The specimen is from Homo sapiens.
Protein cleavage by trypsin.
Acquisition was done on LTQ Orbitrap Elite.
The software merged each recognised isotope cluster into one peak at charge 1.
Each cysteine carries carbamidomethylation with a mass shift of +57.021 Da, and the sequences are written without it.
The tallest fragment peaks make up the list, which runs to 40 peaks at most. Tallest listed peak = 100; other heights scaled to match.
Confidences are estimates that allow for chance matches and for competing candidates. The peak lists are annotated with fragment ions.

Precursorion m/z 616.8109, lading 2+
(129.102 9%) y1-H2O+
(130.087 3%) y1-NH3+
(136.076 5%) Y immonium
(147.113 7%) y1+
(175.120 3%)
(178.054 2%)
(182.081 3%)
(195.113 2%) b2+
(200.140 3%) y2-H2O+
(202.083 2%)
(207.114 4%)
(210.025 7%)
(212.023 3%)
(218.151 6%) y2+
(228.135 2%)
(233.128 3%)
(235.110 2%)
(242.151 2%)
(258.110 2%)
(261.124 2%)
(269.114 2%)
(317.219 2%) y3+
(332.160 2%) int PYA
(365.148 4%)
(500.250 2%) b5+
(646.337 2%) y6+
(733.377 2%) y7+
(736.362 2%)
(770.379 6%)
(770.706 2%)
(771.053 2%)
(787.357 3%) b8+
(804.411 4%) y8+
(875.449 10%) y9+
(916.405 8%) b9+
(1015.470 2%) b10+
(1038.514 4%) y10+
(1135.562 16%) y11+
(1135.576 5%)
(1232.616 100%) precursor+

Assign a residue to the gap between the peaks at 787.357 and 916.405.
That is a gap of 129.048, so it matches glutamate (E) (residue mass 129.043).

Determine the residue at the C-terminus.
That is lysine (K).

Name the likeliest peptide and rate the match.
PPYAASAEEVAK
ID confidence: firm, 99%

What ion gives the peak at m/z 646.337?
Identity of m/z 646.337: y6+ - the last 6 residues (AEEVAK), charge 1+.

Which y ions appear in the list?
y1, y2, y3, y6, y7, y8, y9, y10 and y11.

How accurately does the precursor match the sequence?
The calculated m/z comes out at 616.8115, for an error of -1.0 ppm.